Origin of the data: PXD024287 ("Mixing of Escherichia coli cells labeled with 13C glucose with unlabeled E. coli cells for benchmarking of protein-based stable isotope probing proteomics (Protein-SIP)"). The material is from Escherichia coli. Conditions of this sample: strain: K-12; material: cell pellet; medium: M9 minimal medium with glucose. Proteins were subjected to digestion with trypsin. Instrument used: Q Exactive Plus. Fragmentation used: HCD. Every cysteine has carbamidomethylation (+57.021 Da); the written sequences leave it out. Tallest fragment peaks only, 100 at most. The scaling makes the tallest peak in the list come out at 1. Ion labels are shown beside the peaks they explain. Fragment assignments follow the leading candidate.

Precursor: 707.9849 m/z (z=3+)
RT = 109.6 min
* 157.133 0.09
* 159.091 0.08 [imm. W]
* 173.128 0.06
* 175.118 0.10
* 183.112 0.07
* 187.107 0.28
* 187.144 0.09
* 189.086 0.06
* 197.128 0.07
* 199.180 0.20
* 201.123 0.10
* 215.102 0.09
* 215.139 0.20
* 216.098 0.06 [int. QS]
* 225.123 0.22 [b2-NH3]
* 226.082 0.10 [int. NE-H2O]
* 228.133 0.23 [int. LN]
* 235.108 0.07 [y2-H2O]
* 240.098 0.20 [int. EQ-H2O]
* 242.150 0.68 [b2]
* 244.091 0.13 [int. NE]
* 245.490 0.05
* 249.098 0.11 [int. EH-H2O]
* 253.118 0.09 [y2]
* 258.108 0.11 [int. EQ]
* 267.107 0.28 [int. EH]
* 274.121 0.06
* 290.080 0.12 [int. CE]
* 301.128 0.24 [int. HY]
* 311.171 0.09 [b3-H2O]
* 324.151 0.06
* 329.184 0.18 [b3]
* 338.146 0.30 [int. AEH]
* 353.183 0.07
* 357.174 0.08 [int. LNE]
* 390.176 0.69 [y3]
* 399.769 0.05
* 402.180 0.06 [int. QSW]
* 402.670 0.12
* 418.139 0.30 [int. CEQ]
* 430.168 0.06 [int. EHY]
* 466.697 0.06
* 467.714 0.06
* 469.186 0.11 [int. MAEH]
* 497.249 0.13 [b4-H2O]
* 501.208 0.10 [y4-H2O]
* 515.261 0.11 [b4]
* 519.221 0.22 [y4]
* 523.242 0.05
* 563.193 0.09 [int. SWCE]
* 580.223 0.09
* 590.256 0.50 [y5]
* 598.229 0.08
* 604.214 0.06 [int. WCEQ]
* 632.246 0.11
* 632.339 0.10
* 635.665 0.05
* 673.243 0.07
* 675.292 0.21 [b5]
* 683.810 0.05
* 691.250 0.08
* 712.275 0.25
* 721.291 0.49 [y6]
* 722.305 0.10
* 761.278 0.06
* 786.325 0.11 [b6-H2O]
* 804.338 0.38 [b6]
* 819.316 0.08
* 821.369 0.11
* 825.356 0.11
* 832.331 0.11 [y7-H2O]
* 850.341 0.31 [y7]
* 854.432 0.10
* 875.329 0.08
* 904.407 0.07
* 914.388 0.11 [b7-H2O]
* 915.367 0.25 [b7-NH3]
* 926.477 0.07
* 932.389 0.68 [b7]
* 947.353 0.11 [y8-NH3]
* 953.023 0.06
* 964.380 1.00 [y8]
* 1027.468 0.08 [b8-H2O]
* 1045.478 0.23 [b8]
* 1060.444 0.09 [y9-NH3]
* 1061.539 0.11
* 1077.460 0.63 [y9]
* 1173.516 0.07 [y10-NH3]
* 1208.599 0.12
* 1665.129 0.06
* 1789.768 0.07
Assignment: IQSWCEQILNEMAEHYA
P(correct): 99%
Modified residues: only the fixed ones
Molecular formula: C92H136N24O30S2
Mass error: +1.6 ppm
Share of listed intensity explained: 72%